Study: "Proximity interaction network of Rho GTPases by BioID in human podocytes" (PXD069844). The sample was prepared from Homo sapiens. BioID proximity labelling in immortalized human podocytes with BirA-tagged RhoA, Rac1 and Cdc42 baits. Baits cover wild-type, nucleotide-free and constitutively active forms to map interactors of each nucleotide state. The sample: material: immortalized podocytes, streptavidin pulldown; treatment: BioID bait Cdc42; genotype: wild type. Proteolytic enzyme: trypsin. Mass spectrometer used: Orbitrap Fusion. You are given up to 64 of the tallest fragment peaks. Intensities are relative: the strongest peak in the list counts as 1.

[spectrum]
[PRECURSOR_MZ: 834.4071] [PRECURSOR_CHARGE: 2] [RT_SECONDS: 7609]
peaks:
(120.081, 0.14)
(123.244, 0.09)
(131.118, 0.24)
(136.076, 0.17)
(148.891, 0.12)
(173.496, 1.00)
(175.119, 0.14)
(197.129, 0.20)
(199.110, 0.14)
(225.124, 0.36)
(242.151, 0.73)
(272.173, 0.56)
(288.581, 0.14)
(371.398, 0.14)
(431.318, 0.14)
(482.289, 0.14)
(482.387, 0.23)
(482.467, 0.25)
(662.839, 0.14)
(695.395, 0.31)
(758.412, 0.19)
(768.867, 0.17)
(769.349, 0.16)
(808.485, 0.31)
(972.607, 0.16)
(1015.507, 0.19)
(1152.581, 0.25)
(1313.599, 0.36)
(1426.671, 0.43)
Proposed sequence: IQLC(cm)DNDIYFIPR
Certainty: very strong, 99%
PTMs: carboxymethylation on C4
Precursor mass error: -1.7 ppm
Intensity explained: 54%
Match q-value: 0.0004
Residues the ladder does not order: I1-Q2, D5-D7, Y9-I11
Fragment matches: 175.12 y1; 272.17 y2; 695.40 y5; 808.49 y6; 1152.58 y9; 1313.60 y10; 1426.67 y11; 242.15 b2; 768.87 y12-18(2+); 769.35 y12-17(2+); 225.12 b2-17; 120.08 Imm-F; 136.08 Imm-Y